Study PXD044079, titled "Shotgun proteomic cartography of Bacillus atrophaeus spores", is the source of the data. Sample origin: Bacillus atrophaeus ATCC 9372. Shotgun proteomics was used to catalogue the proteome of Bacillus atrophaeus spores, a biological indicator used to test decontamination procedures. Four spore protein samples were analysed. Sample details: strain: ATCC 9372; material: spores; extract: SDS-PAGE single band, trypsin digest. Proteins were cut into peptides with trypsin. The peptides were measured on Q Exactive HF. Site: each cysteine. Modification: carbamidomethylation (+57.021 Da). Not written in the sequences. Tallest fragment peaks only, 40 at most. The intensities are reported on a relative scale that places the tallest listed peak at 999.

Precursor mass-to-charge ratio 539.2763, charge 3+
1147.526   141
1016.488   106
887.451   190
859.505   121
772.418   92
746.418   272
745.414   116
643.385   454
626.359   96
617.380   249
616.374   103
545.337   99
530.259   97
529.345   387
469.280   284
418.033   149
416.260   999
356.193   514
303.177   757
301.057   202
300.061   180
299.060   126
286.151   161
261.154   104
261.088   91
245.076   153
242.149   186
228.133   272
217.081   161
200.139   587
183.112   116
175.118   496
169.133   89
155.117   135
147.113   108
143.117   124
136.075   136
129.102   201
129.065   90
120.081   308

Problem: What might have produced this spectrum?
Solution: NLQIMEDENLIQR [0.99]

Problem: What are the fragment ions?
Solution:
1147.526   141 y(9)
1016.488   106 y(8)
887.451   190 y(7)
859.505   121 ?
772.418   92 y(6)
746.418   272 ?
745.414   116 ?
643.385   454 y(5)
626.359   96 y(5)-NH3
617.380   249 ?
616.374   103 ?
545.337   99 ?
530.259   97 ?
529.345   387 y(4)
469.280   284 b(4)
418.033   149 ?
416.260   999 y(3)
356.193   514 b(3)
303.177   757 y(2)
301.057   202 ?
300.061   180 ?
299.060   126 ?
286.151   161 y(2)-NH3
261.154   104 ?
261.088   91 internal-ME
245.076   153 internal-ED
242.149   186 internal-LQ
228.133   272 b(2)
217.081   161 internal-ED-CO
200.139   587 a(2)
183.112   116 ?
175.118   496 y(1)
169.133   89 ?
155.117   135 ?
147.113   108 ?
143.117   124 ?
136.075   136 ?
129.102   201 ?
129.065   90 ?
120.081   308 ?

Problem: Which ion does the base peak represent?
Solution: m/z 416.260 is labelled y(3), which refers to the last 3 residues (IQR), charge 1+.

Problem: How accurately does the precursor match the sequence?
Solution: The theoretical m/z is 539.2751, which gives an error of +2.2 ppm.

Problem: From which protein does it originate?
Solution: Aminotransferase (BATR1942_02230, A0ABM5LUG0), residues 326 to 338.